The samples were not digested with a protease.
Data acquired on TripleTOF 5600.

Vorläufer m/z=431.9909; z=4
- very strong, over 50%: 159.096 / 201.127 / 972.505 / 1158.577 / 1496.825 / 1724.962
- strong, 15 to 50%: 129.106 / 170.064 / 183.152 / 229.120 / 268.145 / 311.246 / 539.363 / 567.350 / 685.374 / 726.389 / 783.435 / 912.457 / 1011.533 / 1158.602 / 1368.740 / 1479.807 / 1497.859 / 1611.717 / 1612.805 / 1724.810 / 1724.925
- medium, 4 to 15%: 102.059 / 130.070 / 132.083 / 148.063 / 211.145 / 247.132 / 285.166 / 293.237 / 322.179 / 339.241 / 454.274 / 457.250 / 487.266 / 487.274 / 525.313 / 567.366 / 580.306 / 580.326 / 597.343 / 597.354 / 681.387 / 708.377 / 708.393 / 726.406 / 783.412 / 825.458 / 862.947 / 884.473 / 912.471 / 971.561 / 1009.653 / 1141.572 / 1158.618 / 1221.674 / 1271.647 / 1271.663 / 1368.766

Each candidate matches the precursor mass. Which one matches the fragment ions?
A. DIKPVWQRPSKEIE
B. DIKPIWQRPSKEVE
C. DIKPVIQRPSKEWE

DIKPIWQRPSKEVE (B). Series b and y, matched ions: 6 for A, 11 for B and 6 for C.

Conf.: very high
Assignments: y1 at 148.06, a2 at 201.13, b2 at 229.12, y2 at 247.13, int IKP at 339.24, b4 at 454.27, a5 at 539.36, b5 at 567.35, int PIWQR at 681.39, y8 at 972.51, y9-NH3 at 1141.57, y9 at 1158.60, b10 at 1221.67, y10 at 1271.66, y11 at 1368.74, y12-NH3 at 1479.81, y12 at 1496.83, p at 1724.96